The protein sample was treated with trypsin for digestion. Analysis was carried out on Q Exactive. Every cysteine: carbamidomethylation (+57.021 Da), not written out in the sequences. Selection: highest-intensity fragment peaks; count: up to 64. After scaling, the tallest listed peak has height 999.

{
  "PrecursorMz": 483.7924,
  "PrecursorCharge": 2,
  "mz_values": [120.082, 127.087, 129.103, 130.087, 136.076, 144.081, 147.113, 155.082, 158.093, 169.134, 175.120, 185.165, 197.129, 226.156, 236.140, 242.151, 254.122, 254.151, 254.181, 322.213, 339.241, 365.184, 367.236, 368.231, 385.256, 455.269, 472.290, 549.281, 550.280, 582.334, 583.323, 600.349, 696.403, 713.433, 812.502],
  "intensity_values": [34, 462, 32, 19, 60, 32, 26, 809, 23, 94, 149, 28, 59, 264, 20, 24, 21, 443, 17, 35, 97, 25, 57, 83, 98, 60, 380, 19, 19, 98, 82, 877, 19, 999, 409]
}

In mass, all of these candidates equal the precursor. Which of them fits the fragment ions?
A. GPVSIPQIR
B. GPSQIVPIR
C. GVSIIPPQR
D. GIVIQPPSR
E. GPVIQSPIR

E
Matching the b and y ions to the spectrum gives 5 for A, 5 for B, 1 for C, 1 for D and 9 for E.

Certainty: secure, 99%
Matched peaks:
127.087	a2+
155.082	b2+
158.093	y1-NH3+
169.134	int. PV-CO
175.120	y1+
197.129	int. PV
226.156	a3+
236.140	b3-H2O+
242.151	int. IQ
254.151	b3+
339.241	a4+
367.236	b4+
368.231	y3-NH3+
385.256	y3+
472.290	y4+
583.323	y5-NH3+
600.349	y5+
696.403	y6-NH3+
713.433	y6+
812.502	y7+